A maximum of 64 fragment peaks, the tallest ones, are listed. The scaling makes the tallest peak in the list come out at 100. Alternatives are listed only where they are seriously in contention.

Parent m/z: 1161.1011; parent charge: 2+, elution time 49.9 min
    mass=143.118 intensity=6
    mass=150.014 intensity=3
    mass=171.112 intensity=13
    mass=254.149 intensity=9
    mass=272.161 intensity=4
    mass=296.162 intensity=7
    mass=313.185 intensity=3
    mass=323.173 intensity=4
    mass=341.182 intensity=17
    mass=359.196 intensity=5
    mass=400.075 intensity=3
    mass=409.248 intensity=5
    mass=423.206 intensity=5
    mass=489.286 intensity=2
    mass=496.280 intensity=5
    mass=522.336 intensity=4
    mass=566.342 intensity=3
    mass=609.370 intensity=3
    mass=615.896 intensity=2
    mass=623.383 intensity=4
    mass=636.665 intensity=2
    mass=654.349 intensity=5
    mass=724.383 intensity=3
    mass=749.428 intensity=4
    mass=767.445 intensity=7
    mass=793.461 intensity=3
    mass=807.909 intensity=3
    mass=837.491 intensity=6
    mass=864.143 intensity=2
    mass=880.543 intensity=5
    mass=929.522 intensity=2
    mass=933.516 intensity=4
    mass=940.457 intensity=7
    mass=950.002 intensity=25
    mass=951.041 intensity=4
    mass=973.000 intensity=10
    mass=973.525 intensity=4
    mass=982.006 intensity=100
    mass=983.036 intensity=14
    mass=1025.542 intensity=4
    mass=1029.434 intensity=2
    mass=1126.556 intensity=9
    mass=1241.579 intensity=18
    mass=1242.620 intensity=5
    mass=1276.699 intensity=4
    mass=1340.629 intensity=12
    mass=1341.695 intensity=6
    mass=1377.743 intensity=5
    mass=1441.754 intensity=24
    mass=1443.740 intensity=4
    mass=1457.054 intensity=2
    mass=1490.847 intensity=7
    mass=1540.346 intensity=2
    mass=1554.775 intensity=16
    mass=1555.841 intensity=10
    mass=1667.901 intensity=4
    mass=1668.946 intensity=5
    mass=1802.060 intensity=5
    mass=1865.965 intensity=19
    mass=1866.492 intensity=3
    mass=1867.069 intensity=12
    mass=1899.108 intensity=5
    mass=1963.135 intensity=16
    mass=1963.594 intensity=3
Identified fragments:
y3 +TM(ox)R	423.206
y6 +TTV	724.383
y8 +TD	940.457
y10 +SV	1126.556
y11 +D	1241.579
y12 +V	1340.629
y14 +LT	1554.775
y17 +PTL	1865.965
y18^2 +P	982.006
y19^2 +S	1025.542
b2 +AV	171.112
b3 +T	272.161
b4 +S	359.196
b7 +PPT	654.349
b8 +L	767.445
y18-H2O^2	973.000
b3-H2O	254.149
b4-H2O	341.182
b8-H2O	749.428
a2	143.118
int PPT	296.162
int PPTL	409.248
int PPTLL	522.336
int PPTLLT	623.383
ID: AVTSPPTLLTVDSVTDTTVTM(ox)R [0.99]
Chemical formula: C98H169N25O37S
Protein match: Myosin-binding protein C, slow-type (MYBPC1, Q00872)
Neutral mass: 2320.188 Da
Residues the ladder does not order: A1-V2, P6-T7, L9-T10, S13-V14, T15-D16, T17-V19, T20-R22

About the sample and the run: Organism(s): Homo sapiens. Ion dissociation was performed by HCD.